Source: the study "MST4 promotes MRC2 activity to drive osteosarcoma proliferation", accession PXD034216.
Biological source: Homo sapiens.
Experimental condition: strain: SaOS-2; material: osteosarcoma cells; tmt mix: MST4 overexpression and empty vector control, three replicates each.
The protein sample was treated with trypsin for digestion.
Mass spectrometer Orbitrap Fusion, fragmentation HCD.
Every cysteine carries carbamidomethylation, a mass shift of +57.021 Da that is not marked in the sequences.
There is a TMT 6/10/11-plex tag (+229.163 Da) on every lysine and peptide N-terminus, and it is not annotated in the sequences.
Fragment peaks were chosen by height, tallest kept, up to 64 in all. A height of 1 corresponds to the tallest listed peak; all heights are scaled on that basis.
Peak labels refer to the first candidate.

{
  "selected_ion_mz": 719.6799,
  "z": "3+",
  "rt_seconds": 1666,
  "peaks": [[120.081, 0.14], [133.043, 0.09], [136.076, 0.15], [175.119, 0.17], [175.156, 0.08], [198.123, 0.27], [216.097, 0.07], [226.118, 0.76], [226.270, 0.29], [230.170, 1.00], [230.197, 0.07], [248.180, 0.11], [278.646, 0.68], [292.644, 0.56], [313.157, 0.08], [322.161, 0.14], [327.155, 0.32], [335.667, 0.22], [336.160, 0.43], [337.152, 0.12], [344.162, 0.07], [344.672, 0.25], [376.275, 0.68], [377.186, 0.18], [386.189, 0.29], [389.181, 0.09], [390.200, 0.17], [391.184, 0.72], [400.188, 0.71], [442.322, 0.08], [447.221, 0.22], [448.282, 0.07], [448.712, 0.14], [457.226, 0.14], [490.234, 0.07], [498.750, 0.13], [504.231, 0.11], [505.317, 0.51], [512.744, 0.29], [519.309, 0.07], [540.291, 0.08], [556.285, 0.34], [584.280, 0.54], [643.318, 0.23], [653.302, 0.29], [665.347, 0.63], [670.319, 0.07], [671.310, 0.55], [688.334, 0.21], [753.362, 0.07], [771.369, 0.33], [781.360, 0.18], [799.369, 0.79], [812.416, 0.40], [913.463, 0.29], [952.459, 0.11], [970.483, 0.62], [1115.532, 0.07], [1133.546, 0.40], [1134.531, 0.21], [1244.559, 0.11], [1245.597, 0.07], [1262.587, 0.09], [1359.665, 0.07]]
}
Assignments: 120.081 immonium F, 133.043 immonium C(cam), 136.076 immonium Y, 198.123 QP-28 internal, 216.097 SQ internal, 226.118 QP internal, 230.170 cleaved tag, 292.644 b3(2+), 327.155 b4-18(2+), 336.160 b4(2+), 376.275 y1, 389.181 PQY internal, 390.200 b1, 391.184 b5-18(2+), 400.188 b5(2+), 447.221 b2, 448.712 b6(2+), 504.231 b7-17(2+), 505.317 y2, 512.744 b7(2+), 556.285 a3, 584.280 b3, 643.318 a4, 653.302 b4-18, 665.347 y3, 671.310 b4, 771.369 a5, 781.360 b5-18, 799.369 b5, 812.416 y4, 913.463 y5, 970.483 y6, 1115.532 y7-18, 1133.546 y7, 1244.559 b9
Peptide: CGHSQPQYGTFCEK
Est. probability: 99%
Precursor error: -0.3 ppm
Backbone bonds with an ion: 13 of 13
Source protein: N-sulphoglucosamine sulphohydrolase (SGSH, P51688)
Measured neutral mass: 2156.018 Da